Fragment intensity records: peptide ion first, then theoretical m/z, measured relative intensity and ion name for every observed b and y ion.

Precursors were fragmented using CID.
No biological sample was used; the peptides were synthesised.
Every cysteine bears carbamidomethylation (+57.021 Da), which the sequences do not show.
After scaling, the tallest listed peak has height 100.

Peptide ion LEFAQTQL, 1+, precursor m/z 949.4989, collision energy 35
361.21 ... 3 y3
390.20 ... 8 b3
461.24 ... 7 b4
489.27 ... 12 y4
560.30 ... 12 y5
589.30 ... 44 b5
690.35 ... 55 b6
707.37 ... 38 y6
818.40 ... 100 b7
836.41 ... 7 y7

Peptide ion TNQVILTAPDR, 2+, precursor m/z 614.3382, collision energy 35
175.12 ... 1 y1
216.10 ... 4 b2
280.15 ... 1 y5^2+
290.15 ... 1 y2
344.16 ... 17 b3
387.20 ... 73 y3
393.23 ... 1 y7^2+
443.22 ... 44 b4
458.24 ... 90 y4
506.79 ... 14 y9^2+
556.31 ... 43 b5
559.28 ... 81 y5
563.81 ... 3 y10^2+
669.39 ... 38 b6
672.37 ... 92 y6
770.44 ... 39 b7
785.45 ... 100 y7
841.48 ... 35 b8
884.52 ... 31 y8
938.53 ... 1 b9
1012.58 ... 18 y9
1053.56 ... 2 b10
1126.62 ... 1 y10

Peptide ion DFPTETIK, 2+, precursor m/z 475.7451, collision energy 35
147.11 ... 1 y1
260.20 ... 1 y2
263.10 ... 33 b2
344.70 ... 73 y6^2+
360.16 ... 1 b3
361.24 ... 1 y3
418.23 ... 1 y7^2+
461.20 ... 1 b4
490.29 ... 1 y4
590.25 ... 1 b5
591.33 ... 3 y5
688.39 ... 100 y6
804.38 ... 1 b7
835.46 ... 1 y7

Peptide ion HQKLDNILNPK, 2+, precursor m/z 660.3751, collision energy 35
244.17 ... 29 y2
266.12 ... 27 b2
358.21 ... 19 y3
368.69 ... 1 b6^2+
394.22 ... 5 b3
407.23 ... 1 y7^2+
425.23 ... 2 b7^2+
463.77 ... 1 y8^2+
471.29 ... 11 y4
481.77 ... 1 b8^2+
507.30 ... 3 b4
527.82 ... 5 y9^2+
538.80 ... 4 b9^2+
584.38 ... 26 y5
587.32 ... 7 b10^2+
591.85 ... 34 y10^2+
622.33 ... 31 b5
698.42 ... 37 y6
736.37 ... 3 b6
813.45 ... 23 y7
849.46 ... 10 b7
926.53 ... 49 y8
962.54 ... 26 b8
1054.63 ... 100 y9
1076.58 ... 66 b9
1173.64 ... 4 b10
1182.68 ... 8 y10